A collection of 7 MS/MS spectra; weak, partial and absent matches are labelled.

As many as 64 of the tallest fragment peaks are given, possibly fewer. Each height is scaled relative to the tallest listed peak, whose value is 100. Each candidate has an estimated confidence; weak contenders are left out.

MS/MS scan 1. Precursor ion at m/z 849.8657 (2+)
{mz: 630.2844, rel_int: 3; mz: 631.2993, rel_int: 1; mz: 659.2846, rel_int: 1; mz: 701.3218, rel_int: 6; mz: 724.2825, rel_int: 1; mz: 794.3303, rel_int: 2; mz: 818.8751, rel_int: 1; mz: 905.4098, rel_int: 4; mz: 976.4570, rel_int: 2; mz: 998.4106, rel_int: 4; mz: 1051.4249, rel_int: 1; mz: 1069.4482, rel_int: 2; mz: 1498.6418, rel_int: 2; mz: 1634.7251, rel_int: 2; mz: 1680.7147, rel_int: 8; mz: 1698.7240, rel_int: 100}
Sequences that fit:
1. GSGM[+15.9949]C[+57.0215]K[+86.0368]AGFAGDDAPR | low
Explained peaks: 1698.72 precursor | 701.32 y7 | 905.41 y9 | 998.41 b9 | 630.28 y6 | 794.33 b7 | 976.46 y10 | 1069.45 b10 | 659.28 b6-CH4SO | 1051.42 b10-H2O

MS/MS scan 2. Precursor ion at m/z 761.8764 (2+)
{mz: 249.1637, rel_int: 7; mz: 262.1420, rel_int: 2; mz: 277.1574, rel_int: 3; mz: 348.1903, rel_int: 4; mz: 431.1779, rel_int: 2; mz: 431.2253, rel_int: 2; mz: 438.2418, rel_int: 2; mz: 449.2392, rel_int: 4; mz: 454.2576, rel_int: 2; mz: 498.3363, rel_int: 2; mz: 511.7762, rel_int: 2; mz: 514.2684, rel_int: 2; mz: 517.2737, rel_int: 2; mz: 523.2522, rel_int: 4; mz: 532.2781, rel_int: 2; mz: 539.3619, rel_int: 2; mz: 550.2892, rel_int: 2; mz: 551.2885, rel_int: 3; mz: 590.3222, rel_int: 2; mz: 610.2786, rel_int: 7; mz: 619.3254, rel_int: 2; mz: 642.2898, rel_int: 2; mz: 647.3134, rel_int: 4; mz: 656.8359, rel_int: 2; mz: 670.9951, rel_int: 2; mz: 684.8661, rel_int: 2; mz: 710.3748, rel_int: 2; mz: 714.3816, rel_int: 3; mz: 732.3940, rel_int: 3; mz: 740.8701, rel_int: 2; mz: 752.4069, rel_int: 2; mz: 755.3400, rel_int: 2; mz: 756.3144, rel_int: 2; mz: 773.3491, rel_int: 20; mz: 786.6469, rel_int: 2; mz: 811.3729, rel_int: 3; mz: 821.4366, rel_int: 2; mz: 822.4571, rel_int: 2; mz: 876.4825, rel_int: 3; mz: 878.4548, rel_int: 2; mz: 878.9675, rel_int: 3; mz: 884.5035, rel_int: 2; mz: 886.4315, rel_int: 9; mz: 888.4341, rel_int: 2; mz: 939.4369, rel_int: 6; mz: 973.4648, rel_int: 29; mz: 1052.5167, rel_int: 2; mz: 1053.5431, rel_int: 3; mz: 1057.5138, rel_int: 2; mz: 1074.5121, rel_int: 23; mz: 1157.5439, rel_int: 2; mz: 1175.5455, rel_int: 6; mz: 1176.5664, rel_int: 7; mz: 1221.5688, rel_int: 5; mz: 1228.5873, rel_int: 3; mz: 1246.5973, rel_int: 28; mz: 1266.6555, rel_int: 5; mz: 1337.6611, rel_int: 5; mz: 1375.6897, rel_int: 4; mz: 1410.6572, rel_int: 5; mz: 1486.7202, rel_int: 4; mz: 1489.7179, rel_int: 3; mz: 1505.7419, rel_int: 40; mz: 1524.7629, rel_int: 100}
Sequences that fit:
1. LYATTSLYSAW[+3.9949]DK | fairly high
Modified residues: oxidation to kynurenine on W11 | Precursor mass error: +2.0 ppm
Explained peaks: 973.46 y8 | 1246.60 y11 | 1074.51 y9 | 773.35 y6 | 886.43 y7 | 249.16 a2 | 610.28 y5 | 1175.55 y10 | 348.19 b3 | 523.25 y4 | 449.24 b4 | 1228.59 y11-H2O | 277.16 b2 | 732.39 b7-H2O | 532.28 b5-H2O | 431.23 b4-H2O | 262.14 y2 | 756.31 y6-NH3 | 1157.54 y10-H2O | 755.34 y6-H2O | 550.29 b5

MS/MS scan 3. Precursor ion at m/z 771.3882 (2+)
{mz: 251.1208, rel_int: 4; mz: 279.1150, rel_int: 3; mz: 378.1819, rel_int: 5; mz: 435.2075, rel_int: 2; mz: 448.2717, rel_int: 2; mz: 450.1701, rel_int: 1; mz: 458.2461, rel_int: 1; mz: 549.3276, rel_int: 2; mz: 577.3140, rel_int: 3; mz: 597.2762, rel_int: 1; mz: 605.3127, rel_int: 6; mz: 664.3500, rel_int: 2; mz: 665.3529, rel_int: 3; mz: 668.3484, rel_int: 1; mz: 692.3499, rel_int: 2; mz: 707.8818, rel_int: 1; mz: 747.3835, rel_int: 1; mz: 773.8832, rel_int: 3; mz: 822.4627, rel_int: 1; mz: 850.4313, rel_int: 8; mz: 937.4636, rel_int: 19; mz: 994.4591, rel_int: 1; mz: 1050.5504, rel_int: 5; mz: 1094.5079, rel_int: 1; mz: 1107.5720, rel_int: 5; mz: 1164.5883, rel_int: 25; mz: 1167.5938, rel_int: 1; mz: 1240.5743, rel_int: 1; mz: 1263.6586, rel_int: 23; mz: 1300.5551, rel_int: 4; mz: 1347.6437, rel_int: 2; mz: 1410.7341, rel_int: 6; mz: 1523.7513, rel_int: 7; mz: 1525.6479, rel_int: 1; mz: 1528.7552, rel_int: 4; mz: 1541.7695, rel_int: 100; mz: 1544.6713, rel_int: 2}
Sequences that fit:
1. MFVGGLSWDTSK[+86.0368]K | fairly high
Modified residues: hydroxyisobutyrylation on K12 | Precursor mass error: +1.5 ppm
Explained peaks: 1541.77 precursor | 1164.59 y10 | 1263.66 y11 | 937.46 y7 | 850.43 y6 | 1410.73 y12 | 605.31 b6 | 1107.57 y9 | 378.18 b3 | 1050.55 y8 | 251.12 a2 | 279.12 b2 | 577.31 a6 | 435.21 b4 | 664.35 y5 | 448.27 y3 | 549.33 y4 | 692.35 b7 | 1094.51 b10

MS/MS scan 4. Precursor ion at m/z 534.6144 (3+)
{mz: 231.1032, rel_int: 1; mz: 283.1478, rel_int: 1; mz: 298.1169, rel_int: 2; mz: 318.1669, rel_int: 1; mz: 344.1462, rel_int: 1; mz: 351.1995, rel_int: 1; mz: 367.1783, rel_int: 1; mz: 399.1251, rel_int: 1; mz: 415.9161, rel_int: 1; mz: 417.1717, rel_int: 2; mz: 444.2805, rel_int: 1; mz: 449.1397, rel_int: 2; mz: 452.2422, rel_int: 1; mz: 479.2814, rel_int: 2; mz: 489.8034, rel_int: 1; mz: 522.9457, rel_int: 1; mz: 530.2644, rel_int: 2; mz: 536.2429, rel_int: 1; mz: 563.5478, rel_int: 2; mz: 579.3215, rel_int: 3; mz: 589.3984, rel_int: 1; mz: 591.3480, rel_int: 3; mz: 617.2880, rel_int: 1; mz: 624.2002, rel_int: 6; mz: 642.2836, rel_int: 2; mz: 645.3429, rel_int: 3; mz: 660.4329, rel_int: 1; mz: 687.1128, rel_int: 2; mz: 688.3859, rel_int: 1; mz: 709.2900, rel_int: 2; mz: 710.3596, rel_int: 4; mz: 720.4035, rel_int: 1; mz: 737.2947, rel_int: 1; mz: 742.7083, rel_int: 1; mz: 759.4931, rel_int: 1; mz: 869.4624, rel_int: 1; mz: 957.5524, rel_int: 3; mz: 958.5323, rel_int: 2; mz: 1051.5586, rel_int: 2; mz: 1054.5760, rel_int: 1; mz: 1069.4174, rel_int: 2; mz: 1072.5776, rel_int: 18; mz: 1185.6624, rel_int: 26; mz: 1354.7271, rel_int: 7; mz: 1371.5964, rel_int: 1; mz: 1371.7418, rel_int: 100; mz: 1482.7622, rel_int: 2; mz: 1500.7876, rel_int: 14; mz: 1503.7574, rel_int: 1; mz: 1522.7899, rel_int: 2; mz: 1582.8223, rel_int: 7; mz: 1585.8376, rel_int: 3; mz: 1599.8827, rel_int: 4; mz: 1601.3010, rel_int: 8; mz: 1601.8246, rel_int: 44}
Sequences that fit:
1. TEWLDGK[+86.0368]HVVFGK | fairly high
Modified residues: hydroxyisobutyrylation on K7 | Precursor mass error: -2.2 ppm
Explained peaks: 1371.74 y11 | 1601.82 precursor | 1185.66 y10 | 1072.58 y9 | 1500.79 y12 | 1354.73 y11-NH3 | 957.55 y8 | 417.17 b3 | 479.28 y8^2+ | 530.26 b4 | 1482.76 y12-H2O | 351.20 y3 | 1054.58 y9-H2O

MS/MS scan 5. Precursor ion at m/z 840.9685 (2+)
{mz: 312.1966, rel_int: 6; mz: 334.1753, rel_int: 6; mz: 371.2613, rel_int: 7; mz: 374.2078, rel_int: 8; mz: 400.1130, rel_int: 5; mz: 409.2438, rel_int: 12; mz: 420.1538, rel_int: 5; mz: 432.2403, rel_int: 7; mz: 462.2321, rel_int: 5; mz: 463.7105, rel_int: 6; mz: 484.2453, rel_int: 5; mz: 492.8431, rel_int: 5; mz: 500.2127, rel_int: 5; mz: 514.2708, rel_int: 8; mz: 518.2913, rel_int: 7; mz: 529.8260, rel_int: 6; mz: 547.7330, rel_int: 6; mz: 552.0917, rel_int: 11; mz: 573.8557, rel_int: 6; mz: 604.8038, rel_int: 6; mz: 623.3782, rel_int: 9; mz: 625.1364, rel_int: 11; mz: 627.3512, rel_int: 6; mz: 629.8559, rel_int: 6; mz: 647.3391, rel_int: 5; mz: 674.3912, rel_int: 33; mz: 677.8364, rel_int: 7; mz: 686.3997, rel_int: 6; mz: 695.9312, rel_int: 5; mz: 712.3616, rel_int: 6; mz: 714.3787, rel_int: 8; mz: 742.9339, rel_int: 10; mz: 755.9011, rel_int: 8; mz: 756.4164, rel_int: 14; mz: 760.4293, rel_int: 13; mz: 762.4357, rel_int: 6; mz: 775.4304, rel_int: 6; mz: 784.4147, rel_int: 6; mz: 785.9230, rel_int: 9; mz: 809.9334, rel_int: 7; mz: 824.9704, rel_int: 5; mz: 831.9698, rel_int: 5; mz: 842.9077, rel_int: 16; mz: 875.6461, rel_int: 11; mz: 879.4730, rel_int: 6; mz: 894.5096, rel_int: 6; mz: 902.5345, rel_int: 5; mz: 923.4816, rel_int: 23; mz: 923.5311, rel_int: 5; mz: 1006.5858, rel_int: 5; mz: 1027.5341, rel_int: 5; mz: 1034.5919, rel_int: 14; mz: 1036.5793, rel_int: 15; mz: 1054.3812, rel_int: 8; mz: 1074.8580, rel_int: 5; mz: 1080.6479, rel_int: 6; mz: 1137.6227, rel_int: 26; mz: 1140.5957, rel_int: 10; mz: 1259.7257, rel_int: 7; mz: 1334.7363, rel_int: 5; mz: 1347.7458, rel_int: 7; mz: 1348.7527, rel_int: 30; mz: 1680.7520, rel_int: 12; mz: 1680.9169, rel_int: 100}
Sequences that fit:
1. IGYPITLYLEK[+86.0368]ER | fairly high
Modified residues: hydroxyisobutyrylation on K11 | Precursor mass error: +5.4 ppm
Explained peaks: 1680.92 precursor | 674.39 y10^2+ | 1137.62 y8 | 923.48 y6 | 1036.58 y7 | 1034.59 b9 | 760.43 y5 | 374.21 int YPI | 755.90 y11^2+ | 1347.75 y10 | 518.29 y3 | 784.41 y12^2+ | 334.18 b3 | 775.43 y12-H2O^2+ | 627.35 b6-H2O | 831.97 precursor-H2O^2+ | 647.34 y4

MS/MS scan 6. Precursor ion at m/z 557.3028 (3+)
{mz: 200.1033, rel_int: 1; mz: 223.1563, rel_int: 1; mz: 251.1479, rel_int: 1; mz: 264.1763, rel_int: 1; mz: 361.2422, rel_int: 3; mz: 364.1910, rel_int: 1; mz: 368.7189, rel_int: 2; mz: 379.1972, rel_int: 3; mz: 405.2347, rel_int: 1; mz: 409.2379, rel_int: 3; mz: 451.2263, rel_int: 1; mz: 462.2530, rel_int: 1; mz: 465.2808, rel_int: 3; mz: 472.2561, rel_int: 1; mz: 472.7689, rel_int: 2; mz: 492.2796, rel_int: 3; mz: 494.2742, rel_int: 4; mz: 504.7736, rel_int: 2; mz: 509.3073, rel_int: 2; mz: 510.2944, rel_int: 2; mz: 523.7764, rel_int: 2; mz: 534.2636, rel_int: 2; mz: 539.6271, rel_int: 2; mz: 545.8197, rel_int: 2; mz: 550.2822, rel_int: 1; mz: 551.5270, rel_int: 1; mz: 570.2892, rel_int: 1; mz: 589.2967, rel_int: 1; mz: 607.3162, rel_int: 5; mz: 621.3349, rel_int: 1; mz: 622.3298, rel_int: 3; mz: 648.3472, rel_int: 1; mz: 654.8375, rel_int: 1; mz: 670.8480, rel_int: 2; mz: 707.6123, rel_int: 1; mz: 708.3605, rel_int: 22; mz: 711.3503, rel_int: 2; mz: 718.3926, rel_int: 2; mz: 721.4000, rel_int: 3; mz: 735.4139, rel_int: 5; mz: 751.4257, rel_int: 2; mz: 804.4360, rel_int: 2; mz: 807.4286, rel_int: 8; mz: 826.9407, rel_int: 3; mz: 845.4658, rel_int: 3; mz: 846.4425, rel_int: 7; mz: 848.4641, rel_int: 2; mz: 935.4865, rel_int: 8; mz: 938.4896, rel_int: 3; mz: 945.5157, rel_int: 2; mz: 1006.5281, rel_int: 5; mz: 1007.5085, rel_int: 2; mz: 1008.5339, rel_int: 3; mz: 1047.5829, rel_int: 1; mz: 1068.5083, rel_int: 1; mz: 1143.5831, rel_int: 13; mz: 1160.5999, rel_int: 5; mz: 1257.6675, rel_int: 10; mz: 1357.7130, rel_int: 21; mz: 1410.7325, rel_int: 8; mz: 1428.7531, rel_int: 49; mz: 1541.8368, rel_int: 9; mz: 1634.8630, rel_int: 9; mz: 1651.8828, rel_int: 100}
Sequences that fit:
1. QIATLHAQVTDMK[+86.0368]K | fairly high
Modified residues: hydroxyisobutyrylation on K13 | Precursor mass error: -0.2 ppm
Explained peaks: 1428.75 y12 | 708.36 y5 | 1357.71 y11 | 1143.58 y9 | 1541.84 y13 | 1410.73 y12-H2O | 807.43 y6 | 935.49 y7 | 846.44 b8-NH3 | 1160.60 b11-H2O | 607.32 y4 | 1006.53 y8 | 735.41 b7 | 845.47 b8-H2O | 361.24 y2 | 509.31 b5-H2O | 945.52 b9-NH3 | 472.77 b9-H2O^2+ | 510.29 b5-NH3 | 718.39 b7-NH3 | 670.85 y11-NH3^2+ | 200.10 int AQ | 223.16 int LH-CO | 589.30 y4-H2O | 251.15 int LH

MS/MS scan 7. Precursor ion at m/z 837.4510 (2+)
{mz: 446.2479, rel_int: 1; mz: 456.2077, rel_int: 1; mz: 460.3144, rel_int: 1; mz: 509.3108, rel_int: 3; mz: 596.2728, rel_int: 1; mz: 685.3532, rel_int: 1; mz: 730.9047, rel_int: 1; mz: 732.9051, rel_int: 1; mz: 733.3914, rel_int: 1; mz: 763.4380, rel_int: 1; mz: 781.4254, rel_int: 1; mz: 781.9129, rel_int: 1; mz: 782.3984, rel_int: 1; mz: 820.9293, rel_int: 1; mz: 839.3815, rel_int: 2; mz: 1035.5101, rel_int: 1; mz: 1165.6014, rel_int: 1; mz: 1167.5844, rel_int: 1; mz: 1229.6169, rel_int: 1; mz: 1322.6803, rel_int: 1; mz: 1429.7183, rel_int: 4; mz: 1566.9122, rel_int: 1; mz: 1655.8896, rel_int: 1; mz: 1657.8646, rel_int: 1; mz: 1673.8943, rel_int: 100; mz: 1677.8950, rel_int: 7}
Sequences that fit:
1. LPAAGVGDMVMATVK[+86.0368]K | very low
2. LPAAGVGDMVMATVKK[+86.0368] | very low
The peaks do not settle the modification site.
Explained peaks, assuming the first: 1673.89 precursor | 509.31 b6 | 763.44 y6 | 1165.60 y10 | 460.31 y3

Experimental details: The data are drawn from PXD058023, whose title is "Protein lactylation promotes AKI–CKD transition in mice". The sample under study is from Mus musculus. Protein digestion was performed with trypsin. Acquired on timsTOF Pro. Processing: isotope clusters collapsed and converted to charge 1; other peaks left as measured.